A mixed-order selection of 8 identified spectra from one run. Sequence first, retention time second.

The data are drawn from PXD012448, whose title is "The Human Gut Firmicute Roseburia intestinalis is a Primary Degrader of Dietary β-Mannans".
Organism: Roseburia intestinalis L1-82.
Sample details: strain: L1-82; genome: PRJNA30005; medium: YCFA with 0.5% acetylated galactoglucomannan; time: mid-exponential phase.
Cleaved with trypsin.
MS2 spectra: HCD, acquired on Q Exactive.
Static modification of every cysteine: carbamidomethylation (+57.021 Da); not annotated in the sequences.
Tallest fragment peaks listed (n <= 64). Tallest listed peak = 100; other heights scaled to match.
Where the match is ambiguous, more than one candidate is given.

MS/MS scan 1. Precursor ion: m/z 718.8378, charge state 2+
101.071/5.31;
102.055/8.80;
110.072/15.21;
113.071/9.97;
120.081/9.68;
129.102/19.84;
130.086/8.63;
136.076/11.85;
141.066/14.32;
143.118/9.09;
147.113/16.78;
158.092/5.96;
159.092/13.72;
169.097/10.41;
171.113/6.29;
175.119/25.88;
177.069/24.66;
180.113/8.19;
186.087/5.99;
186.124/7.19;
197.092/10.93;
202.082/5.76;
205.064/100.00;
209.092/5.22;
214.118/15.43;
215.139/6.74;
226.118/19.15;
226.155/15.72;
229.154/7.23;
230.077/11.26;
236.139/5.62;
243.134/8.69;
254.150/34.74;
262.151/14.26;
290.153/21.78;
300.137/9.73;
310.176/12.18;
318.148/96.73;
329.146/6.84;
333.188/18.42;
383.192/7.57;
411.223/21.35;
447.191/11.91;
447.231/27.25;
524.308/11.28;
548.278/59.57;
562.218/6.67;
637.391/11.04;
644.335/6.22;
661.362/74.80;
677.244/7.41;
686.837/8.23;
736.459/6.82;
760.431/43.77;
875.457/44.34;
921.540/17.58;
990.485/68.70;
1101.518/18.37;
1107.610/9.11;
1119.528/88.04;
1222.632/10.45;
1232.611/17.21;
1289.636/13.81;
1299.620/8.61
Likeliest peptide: M[Oxidation]GLEDDVLTNASR
Confidence: 99%
Interpreted peaks: 102.06 = E immonium, 141.07 = b2-CH4SO, 143.12 = int GL-CO, 158.09 = y1-NH3, 171.11 = int GL, 175.12 = y1, 177.07 = a2, 186.09 = int NA, 205.06 = b2, 215.14 = int LT, 243.13 = int LE, 254.15 = b3-CH4SO, 262.15 = y2, 290.15 = a3, 300.14 = b3-H2O, 318.15 = b3, 333.19 = y3, 383.19 = b4-CH4SO, 447.19 = b4, 447.23 = y4, 548.28 = y5, 562.22 = b5, 644.34 = y6-NH3, 661.36 = y6, 677.24 = b6, 686.84 = p-CH4SO(2+), 760.43 = y7, 875.46 = y8, 990.49 = y9, 1101.52 = y10-H2O, 1119.53 = y10, 1232.61 = y11, 1289.64 = y12
Eluted at 27.2 min

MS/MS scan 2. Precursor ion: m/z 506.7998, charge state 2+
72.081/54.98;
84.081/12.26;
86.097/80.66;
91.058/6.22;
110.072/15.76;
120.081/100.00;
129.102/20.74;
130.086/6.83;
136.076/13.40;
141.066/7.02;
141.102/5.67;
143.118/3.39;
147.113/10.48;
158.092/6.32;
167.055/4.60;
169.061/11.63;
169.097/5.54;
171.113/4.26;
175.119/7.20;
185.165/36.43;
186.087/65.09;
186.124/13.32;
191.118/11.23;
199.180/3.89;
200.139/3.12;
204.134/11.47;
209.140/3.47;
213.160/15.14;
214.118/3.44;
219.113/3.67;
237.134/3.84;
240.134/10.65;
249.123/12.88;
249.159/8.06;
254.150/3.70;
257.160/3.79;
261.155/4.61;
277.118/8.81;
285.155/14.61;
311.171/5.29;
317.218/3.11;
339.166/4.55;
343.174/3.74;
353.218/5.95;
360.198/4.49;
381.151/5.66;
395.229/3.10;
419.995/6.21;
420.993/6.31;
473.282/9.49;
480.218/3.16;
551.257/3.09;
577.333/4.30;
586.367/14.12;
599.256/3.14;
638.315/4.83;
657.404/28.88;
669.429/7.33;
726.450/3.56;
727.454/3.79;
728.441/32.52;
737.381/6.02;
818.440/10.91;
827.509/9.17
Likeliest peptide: ANVAALINAR
Confidence: 99%
Interpreted peaks: 72.08 = V immonium, 86.10 = L/I immonium, 143.12 = int VA-CO, 158.09 = a2, 169.06 = b2-NH3, 171.11 = int VA, 175.12 = y1, 186.09 = b2, 186.12 = int NV-CO, 214.12 = int NV, 257.16 = a3, 285.16 = b3, 339.17 = b4-NH3, 343.17 = y3-NH3, 360.20 = y3, 473.28 = y4, 586.37 = y5, 657.40 = y6, 728.44 = y7, 827.51 = y8
Eluted at 25.2 min

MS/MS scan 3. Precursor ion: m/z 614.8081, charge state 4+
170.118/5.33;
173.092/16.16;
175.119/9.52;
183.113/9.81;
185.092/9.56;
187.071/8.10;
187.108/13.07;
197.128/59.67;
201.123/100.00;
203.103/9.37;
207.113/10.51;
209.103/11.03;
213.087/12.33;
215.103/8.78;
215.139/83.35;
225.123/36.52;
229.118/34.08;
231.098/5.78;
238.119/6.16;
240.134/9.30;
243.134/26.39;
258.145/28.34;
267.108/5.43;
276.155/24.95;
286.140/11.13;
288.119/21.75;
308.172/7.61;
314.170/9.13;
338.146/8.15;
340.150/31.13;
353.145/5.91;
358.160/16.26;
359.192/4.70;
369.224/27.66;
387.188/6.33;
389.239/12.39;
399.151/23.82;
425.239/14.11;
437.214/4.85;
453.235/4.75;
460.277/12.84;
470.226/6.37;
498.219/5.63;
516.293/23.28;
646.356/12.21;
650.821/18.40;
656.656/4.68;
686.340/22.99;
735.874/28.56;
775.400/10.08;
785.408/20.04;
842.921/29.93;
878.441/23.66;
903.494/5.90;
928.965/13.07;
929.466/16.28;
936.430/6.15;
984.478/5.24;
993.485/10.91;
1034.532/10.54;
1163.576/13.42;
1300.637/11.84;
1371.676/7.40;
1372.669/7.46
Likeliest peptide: ELDLETADVVAHEMKEWAIEK
Confidence: 99%
Interpreted peaks: 173.09 = int TA, 187.07 = int AD, 187.11 = int DV-CO, 201.12 = int LD-CO, 203.10 = int ET-CO, 209.10 = int AH, 213.09 = int ET-H2O, 215.10 = int DV, 215.14 = a2, 225.12 = b2-H2O, 229.12 = int LD, 231.10 = int ET, 243.13 = b2, 258.15 = y2-H2O, 267.11 = int HE, 276.16 = y2, 286.14 = int ADV, 288.12 = int TAD, 308.17 = int VAH, 314.17 = int DVV, 338.15 = int AHE, 340.15 = b3-H2O, 358.16 = b3, 387.19 = int TADV, 389.24 = y3, 437.21 = int VAHE, 453.24 = b4-H2O, 460.28 = y4, 646.36 = y5, 650.82 = y10(2+), 686.34 = y11(2+), 735.87 = y12(2+), 775.40 = y6, 785.41 = y13(2+), 842.92 = y14(2+), 878.44 = y15(2+), 903.49 = y7, 928.97 = y16(2+), 929.47 = y16(2+) M+1, 984.48 = y17-H2O(2+), 993.49 = y17(2+), 1034.53 = y8, 1163.58 = y9, 1300.64 = y10, 1371.68 = y11, 1372.67 = y11 M+1
Eluted at 49.9 min

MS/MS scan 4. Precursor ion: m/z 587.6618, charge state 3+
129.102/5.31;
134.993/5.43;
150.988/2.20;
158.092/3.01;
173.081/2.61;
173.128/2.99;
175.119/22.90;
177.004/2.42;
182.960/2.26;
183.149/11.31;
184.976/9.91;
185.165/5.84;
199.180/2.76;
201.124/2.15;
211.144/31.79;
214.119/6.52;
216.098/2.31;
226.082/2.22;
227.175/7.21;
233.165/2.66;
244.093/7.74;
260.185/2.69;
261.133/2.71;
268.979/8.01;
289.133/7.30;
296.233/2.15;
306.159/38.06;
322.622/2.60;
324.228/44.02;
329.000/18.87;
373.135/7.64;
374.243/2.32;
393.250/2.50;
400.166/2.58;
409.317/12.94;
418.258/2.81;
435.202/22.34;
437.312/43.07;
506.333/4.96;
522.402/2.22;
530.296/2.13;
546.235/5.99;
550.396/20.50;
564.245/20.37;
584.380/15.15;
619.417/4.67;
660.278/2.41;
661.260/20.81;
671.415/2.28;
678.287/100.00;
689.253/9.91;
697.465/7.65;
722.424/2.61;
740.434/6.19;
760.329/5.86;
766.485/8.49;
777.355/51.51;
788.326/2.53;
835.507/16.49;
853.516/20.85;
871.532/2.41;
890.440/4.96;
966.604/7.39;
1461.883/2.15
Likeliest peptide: IPLIIFSSLVNEEMR
Confidence: 99%
Interpreted peaks: 158.09 = y1-NH3, 173.13 = int SL-CO, 175.12 = y1, 183.15 = a2, 199.18 = int LI-CO, 201.12 = int SL, 211.14 = b2, 214.12 = int VN, 216.10 = int NE-CO, 226.08 = int NE-H2O, 227.18 = int LI, 244.09 = int NE, 289.13 = y2-NH3, 296.23 = a3, 306.16 = y2, 324.23 = b3, 373.14 = int NEE, 374.24 = int IIF, 409.32 = a4, 435.20 = y3, 437.31 = b4, 522.40 = a5, 546.24 = y4-H2O, 550.40 = b5, 564.25 = y4, 584.38 = int PLIIF, 660.28 = y5-H2O, 661.26 = y5-NH3, 671.42 = int PLIIFS, 678.29 = y5, 697.47 = b6, 760.33 = y6-NH3, 766.49 = b7-H2O, 777.36 = y6, 853.52 = b8-H2O, 871.53 = b8, 890.44 = y7, 966.60 = b9-H2O
Eluted at 62.8 min

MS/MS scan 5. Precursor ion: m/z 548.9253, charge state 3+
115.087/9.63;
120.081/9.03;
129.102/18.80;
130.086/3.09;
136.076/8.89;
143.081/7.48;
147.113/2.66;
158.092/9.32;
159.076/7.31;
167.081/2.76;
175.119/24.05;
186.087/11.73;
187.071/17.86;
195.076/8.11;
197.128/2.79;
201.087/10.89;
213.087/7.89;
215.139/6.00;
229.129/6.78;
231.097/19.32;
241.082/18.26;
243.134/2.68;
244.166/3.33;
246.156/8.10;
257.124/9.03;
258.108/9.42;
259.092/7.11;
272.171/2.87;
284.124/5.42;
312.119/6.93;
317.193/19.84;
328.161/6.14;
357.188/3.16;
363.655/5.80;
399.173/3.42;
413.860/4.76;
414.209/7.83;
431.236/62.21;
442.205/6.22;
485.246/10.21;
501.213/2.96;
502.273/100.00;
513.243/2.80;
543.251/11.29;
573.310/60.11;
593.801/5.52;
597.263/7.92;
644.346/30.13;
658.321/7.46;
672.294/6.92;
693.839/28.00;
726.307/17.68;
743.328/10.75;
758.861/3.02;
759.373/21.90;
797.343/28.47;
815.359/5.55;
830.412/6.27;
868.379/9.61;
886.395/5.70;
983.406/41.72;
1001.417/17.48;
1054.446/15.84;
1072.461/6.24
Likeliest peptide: EEAEREAADAAANAAR
Confidence: 99%
Interpreted peaks: 115.09 = int AA-CO, 143.08 = int AA, 158.09 = y1-NH3, 159.08 = int AD-CO, 175.12 = y1, 186.09 = int AN, 187.07 = int AD, 201.09 = int EA, 229.13 = y2-NH3, 231.10 = a2, 241.08 = b2-H2O, 246.16 = y2, 257.12 = int AAN, 258.11 = int AAD, 259.09 = b2, 312.12 = b3-H2O, 317.19 = y3, 328.16 = int AAAN, 357.19 = int AER, 363.66 = b6-H2O(2+), 399.17 = b7-H2O(2+), 414.21 = y4-NH3, 431.24 = y4, 485.25 = y5-NH3, 501.21 = b9(2+), 502.27 = y5, 543.25 = p-NH3(3+), 573.31 = y6, 593.80 = y12(2+), 597.26 = b5-H2O, 644.35 = y7, 658.32 = y13(2+), 693.84 = y14(2+), 726.31 = b6-H2O, 759.37 = y8, 797.34 = b7-H2O, 815.36 = b7, 830.41 = y9, 868.38 = b8-H2O, 886.40 = b8, 983.41 = b9-H2O, 1001.42 = b9, 1054.45 = b10-H2O, 1072.46 = b10
Eluted at 14.5 min

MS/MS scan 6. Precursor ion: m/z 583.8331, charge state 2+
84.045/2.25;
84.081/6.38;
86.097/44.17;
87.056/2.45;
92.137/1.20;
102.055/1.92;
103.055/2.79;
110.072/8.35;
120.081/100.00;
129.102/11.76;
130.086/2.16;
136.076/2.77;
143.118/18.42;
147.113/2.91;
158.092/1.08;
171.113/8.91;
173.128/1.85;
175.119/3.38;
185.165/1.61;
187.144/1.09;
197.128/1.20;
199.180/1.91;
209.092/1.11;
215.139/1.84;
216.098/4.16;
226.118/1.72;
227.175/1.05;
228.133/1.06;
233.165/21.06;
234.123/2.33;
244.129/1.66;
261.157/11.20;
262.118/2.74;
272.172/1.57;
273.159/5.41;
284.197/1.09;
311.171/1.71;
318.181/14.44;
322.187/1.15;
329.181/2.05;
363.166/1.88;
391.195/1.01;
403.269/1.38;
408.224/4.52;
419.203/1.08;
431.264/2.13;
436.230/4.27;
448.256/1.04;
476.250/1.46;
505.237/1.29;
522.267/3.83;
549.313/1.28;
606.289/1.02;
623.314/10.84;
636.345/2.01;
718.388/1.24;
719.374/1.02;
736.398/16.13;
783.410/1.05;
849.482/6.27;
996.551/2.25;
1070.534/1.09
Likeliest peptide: GLFIITNFNK
Confidence: 99%
Interpreted peaks: 84.08 = K-NH3 immonium, 86.10 = L/I immonium, 87.06 = N immonium, 120.08 = F immonium, 129.10 = y1-H2O, 130.09 = y1-NH3, 143.12 = a2, 147.11 = y1, 171.11 = b2, 187.14 = int IT-CO, 197.13 = int IT-H2O, 199.18 = int II-CO, 215.14 = int IT, 216.10 = int TN, 227.18 = int II, 234.12 = int NF-CO, 244.13 = y2-NH3, 261.16 = y2, 262.12 = int NF, 311.17 = int ITN-H2O, 318.18 = b3, 329.18 = int ITN, 363.17 = int TNF, 391.20 = y3-NH3, 403.27 = a4, 408.22 = y3, 431.26 = b4, 476.25 = int ITNF, 505.24 = y4-NH3, 522.27 = y4, 606.29 = y5-NH3, 623.31 = y5, 718.39 = y6-H2O, 719.37 = y6-NH3, 736.40 = y6, 849.48 = y7, 996.55 = y8
Eluted at 43.3 min

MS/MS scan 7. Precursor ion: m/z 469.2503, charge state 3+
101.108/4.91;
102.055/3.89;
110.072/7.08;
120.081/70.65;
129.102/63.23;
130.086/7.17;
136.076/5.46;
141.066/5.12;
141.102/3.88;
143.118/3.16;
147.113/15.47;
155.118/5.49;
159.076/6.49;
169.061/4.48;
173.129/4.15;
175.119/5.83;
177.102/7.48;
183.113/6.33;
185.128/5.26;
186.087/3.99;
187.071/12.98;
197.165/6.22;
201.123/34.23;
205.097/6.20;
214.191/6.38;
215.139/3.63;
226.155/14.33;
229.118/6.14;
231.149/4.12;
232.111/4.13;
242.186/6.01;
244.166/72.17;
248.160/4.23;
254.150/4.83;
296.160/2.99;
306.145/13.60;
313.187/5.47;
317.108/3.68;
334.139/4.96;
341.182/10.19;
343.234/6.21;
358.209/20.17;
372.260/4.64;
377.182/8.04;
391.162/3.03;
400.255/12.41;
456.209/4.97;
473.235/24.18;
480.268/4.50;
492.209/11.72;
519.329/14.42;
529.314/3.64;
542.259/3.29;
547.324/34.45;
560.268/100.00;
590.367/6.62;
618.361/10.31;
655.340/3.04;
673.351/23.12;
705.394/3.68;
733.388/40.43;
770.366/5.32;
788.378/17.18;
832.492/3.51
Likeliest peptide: KITGFADLSDNPK
Confidence: 99%
Interpreted peaks: 101.11 = a1, 120.08 = F immonium, 129.10 = y1-H2O, 130.09 = y1-NH3, 141.07 = int TG-H2O, 147.11 = y1, 159.08 = int TG, 173.13 = int LS-CO, 177.10 = int GF-CO, 183.11 = int LS-H2O, 187.07 = int AD, 201.12 = int LS, 205.10 = int GF, 214.19 = a2, 215.14 = int IT, 226.16 = y2-H2O, 229.12 = int DL, 242.19 = b2, 244.17 = y2, 306.15 = int TGF, 317.11 = int SDN, 334.14 = int FAD, 341.18 = y3-NH3, 343.23 = b3, 358.21 = y3, 372.26 = a4, 377.18 = int TGFA, 391.16 = int GFAD, 400.26 = b4, 456.21 = y4-NH3, 473.24 = y4, 519.33 = a5, 529.31 = b5-H2O, 542.26 = y5-H2O, 547.32 = b5, 560.27 = y5, 590.37 = a6, 618.36 = b6, 655.34 = y6-H2O, 673.35 = y6, 705.39 = a7, 733.39 = b7, 770.37 = y7-H2O, 788.38 = y7
Eluted at 20.7 min

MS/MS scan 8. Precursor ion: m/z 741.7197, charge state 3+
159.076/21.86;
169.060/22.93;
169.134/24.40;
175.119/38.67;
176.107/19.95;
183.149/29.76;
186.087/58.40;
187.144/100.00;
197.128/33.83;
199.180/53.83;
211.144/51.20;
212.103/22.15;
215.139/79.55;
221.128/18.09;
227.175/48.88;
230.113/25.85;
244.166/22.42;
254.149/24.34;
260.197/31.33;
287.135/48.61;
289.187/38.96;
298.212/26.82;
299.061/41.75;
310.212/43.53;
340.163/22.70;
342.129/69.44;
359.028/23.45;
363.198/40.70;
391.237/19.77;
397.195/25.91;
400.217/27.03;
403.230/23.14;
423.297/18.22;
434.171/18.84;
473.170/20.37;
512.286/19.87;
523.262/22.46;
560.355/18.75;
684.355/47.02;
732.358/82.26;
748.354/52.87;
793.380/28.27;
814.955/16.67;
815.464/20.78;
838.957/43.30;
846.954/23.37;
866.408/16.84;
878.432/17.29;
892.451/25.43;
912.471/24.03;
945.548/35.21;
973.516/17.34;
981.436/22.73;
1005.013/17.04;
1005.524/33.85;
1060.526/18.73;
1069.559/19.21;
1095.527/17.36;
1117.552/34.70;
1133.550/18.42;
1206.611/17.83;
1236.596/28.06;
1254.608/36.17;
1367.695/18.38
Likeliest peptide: LTGQM[Oxidation]PLVLHGGTGIPEDMIK
Confidence: 99%
Interpreted peaks: 187.14 = a2, 197.13 = b2-H2O, 215.14 = b2, 244.17 = a3, 254.15 = b3-H2O, 260.20 = y2, 287.14 = int TGQ, 310.21 = int PLV, 342.13 = int PED, 391.24 = y3, 400.22 = b4, 423.30 = int PLVL, 434.17 = int TGQM[Oxidation], 473.17 = int PEDM, 560.36 = int PLVLH, 684.36 = y13(2+), 732.36 = y6, 838.96 = y16(2+), 912.47 = y17(2+), 1005.01 = y19(2+), 1005.52 = y19(2+) M+1, 1060.53 = y10, 1117.55 = y11, 1236.60 = y12-H2O, 1254.61 = y12, 1367.70 = y13
Eluted at 34.9 min